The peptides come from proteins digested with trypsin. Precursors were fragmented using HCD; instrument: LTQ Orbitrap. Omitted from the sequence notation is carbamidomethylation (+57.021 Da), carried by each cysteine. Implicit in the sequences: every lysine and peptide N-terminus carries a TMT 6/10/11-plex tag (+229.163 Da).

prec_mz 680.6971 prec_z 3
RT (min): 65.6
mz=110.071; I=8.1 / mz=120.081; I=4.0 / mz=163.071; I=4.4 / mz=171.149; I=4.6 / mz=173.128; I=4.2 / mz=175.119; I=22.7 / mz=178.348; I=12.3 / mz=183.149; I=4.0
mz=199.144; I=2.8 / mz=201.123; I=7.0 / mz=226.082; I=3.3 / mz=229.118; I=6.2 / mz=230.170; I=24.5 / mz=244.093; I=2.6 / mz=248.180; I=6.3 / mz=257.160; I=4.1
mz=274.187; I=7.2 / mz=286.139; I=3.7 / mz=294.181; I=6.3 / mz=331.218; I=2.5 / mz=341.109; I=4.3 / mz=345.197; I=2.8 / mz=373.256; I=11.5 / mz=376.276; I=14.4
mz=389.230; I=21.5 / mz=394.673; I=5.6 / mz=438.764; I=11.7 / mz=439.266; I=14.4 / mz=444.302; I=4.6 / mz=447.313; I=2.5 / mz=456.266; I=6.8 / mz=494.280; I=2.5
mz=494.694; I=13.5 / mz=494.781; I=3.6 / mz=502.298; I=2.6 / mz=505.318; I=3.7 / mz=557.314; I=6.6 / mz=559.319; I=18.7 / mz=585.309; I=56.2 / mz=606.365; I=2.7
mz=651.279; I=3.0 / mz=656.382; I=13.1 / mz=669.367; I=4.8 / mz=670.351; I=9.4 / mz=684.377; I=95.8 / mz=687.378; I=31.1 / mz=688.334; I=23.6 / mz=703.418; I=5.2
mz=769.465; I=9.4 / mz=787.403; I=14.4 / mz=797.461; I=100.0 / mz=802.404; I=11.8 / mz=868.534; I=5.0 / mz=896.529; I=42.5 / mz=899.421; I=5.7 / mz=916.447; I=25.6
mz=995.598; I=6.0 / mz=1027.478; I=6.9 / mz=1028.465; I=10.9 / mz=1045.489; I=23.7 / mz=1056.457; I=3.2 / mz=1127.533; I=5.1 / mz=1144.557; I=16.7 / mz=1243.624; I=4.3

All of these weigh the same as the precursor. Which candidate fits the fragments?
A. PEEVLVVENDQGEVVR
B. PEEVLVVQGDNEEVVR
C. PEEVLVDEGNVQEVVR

PEEVLVVENDQGEVVR, choice A. How many b and y ions does each candidate match? 17 for A, 13 for B and 11 for C.

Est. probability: 99%
Peaks accounted for:
175.119: y1
274.187: y2
373.256: y3
502.298: y4
559.319: y5
687.378: y6
802.404: y7
916.447: y8
1045.489: y9
1144.557: y10
1243.624: y11
456.266: b2
585.309: b3
684.377: b4
797.461: b5
896.529: b6
995.598: b7
257.160: y2-NH3
669.367: y6-H2O
670.351: y6-NH3
899.421: y8-NH3
1027.478: y9-H2O
1028.465: y9-NH3
1127.533: y10-NH3
557.314: a3
656.382: a4
769.465: a5
868.534: a6
171.149: int(VV-CO)
199.144: int(VV)
201.123: int(EV-CO)
226.082: int(EN-H2O)
229.118: int(EV)
244.093: int(EN)
286.139: int(GEV)
230.170: cleaved tag